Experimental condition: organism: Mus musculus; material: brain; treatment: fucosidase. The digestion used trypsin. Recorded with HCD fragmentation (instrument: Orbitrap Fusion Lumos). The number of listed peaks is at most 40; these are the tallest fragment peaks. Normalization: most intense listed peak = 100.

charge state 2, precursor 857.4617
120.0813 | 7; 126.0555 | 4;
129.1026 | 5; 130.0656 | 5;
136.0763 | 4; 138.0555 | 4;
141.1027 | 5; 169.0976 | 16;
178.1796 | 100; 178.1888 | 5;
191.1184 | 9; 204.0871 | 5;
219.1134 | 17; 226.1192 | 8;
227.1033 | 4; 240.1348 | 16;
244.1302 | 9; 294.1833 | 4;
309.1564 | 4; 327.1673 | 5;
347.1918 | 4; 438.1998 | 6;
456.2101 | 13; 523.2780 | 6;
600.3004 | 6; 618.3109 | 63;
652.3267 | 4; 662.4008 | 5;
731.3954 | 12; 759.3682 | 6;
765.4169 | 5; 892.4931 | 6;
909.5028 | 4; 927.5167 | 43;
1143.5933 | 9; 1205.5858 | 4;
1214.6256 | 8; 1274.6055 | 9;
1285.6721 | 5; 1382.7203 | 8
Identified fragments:
- y3 +AEK, 347.1918
- y6 +PSS, 618.3109
- y7 +I, 731.3954
- y9 +PV, 927.5167
- y11 +SE, 1143.5933
- y12 +A, 1214.6256
- y13 +A, 1285.6721
- y14 +P, 1382.7203
- b2 +FA, 219.1134
- y1-18, 129.1026
- y6-18, 600.3004
- y9-18, 909.5028
- a2, 191.1184
- int. PA-28, 141.1027
- int. PA, 169.0976
- int. EP, 227.1033
- int. PAA, 240.1348
- int. PAAS, 327.1673
- int. PAASE, 456.2101
- imm. F, 120.0813
Top hit: FALPAASEPVIPSSAEK, 0.99
Calculated mass: 1712.8985 Da; Precursor mass error: +6.0 ppm; Share of listed intensity explained: 56%; Protein match: Reticulon-4 (Rtn4, Q99P72); Peptide ends: one end was not made by the enzyme